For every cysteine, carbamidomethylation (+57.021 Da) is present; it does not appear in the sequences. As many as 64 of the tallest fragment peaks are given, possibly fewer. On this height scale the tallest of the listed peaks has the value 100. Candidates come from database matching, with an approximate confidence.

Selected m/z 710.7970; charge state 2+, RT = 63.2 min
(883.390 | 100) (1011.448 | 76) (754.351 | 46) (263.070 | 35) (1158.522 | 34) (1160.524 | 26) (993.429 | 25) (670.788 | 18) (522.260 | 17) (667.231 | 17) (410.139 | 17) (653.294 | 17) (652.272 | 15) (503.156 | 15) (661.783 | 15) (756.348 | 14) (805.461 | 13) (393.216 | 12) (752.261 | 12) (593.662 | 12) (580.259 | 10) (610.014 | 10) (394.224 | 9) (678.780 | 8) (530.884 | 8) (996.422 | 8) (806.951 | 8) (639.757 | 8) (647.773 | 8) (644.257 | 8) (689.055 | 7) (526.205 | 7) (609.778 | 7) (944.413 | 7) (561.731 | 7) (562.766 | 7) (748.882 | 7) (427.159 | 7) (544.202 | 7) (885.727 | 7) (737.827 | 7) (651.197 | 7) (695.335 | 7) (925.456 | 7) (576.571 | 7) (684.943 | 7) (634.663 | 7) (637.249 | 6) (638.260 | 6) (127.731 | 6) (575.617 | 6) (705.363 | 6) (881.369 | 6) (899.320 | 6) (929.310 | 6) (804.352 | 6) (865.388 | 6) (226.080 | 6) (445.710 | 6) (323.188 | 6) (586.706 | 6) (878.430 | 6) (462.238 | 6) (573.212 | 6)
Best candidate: DM[Oxidation]FQETMEAFR (confidence 0.99)
PTMs: oxidation on M2 | Molecular formula: C60H89N15O21S2 | Calculated monoisotopic mass: 1419.5799 Da | Share of listed intensity explained: 48% | Bond coverage: 7 of 10 | Protein's organism: Bos taurus | Stretches of unproven order: T6-M7, A9-R11
Fragment assignments:
393.216: y3
522.260: y4
754.351: y6
883.390: y7
1011.448: y8
1158.522: y9
653.294: y10++
263.070: b2
410.139: b3
667.231: b5
899.320: b7
865.388: y7-H2O
993.429: y8-H2O

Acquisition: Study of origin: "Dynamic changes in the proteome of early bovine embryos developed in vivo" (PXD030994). Sample organism: Bos taurus. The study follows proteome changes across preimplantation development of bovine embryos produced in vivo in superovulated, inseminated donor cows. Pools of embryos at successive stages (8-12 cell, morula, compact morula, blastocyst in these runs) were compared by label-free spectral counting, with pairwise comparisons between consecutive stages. Proteolysis: trypsin. Data acquired on timsTOF Pro.